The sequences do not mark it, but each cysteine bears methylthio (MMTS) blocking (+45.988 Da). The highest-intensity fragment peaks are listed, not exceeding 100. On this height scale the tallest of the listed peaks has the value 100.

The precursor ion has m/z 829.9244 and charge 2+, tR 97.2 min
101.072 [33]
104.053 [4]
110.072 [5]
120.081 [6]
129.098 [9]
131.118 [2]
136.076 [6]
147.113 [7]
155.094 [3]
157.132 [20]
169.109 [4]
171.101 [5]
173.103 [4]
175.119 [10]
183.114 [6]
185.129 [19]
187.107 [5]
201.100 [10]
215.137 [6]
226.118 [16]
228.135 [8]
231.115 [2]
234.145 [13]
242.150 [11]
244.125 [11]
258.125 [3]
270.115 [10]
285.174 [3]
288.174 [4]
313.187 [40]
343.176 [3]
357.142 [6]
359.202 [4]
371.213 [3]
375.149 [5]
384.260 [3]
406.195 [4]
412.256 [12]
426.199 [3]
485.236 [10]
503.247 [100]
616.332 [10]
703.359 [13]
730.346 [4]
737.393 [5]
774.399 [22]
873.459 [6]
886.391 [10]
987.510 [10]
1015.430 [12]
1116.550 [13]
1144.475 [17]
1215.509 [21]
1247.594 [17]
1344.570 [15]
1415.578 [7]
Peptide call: ALQVMENVASLPGDSK (prob. 99%)
Modifications: none
Elemental formula: C70H119N19O25S
Error: -0.2 ppm
Explained intensity: 61%
Protein's organism: Gallus gallus
Precursor neutral mass: 1657.834 Da
Order taken from the database: A1-L2, N7-V8, G13-D14
Identified fragments: 147.113 -> y1, 234.145 -> y2, 406.195 -> y4, 503.247 -> y5, 616.332 -> y6, 703.359 -> y7, 774.399 -> y8, 987.510 -> y10, 1116.550 -> y11, 1247.594 -> y12, 185.129 -> b2, 313.187 -> b3, 412.256 -> b4, 485.236 -> y5-H2O, 157.132 -> a2, 384.260 -> a4, 228.135 -> int QV, 231.115 -> int VM, 242.150 -> int LQ, 357.142 -> int PGDS, 101.072 -> Q immonium, 104.053 -> M immonium

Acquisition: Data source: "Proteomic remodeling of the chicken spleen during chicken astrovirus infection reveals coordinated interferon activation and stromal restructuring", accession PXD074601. The material is from Gallus gallus. Recorded for this sample: strain: specific-pathogen-free White Leghorn; material: spleen; time: 4 days post-infection. The peptides result from digestion with trypsin. Acquisition was done on Q Exactive.